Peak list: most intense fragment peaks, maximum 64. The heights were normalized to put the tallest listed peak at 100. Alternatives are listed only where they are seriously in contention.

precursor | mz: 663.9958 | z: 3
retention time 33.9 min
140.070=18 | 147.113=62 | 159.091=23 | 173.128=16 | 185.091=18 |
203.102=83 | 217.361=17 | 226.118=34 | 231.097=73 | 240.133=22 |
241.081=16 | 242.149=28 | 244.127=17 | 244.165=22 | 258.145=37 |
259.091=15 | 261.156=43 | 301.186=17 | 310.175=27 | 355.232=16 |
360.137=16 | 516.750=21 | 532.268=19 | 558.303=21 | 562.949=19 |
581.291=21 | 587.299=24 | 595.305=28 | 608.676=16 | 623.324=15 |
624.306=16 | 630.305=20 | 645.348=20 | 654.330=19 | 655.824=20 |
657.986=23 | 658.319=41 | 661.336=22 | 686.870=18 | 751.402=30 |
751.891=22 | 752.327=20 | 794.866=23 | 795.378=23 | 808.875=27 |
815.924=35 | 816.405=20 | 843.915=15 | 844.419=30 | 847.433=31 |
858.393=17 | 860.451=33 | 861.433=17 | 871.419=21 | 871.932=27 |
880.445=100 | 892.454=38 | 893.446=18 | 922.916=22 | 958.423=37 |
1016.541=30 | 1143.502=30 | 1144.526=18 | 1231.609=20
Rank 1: TEEEEKEDRAAQSLLNK
Reliability: confident, 99%
Close rivals: n/a
Modified residues: none
Theoretical neutral mass: 1988.9651 Da
Error: +0.2 ppm
Explained intensity: 38%
Cleavages seen: 7 of 16
Protein: ATP-dependent RNA helicase DDX19A (Ddx19a, Q61655)
Protein positions: 47-63
Protein's organism: Mus musculus
Measured neutral mass: 1988.966 Da
Fragment matches: 880.445 (y15(2+)), 203.102 (a2), 231.097 (b2), 147.113 (y1), 261.156 (y2), 658.319 (p-17(3+)), 815.924 (y14(2+)), 751.402 (y13(2+)), 808.875 (b14(2+)), 871.932 (y15-17(2+)), 587.299 (y15(3+)), 657.986 (p-18(3+)), 244.165 (y4(2+)), 752.327 (b13(2+)), 244.127 (y2-17), 360.137 (b3)

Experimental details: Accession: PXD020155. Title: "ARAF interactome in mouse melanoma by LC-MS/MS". Origin (species): Mus musculus. Conditions of this sample: strain: NRAS-mutated mouse melanoma cells; material: cultured melanoma cells; medium: HAM F-12 with 10% fetal bovine serum; extract: anti-ARAF immunoprecipitation, on-bead tryptic digest. The enzyme used for digestion was trypsin. The instrument was Q Exactive HF-X, and the fragmentation method was HCD.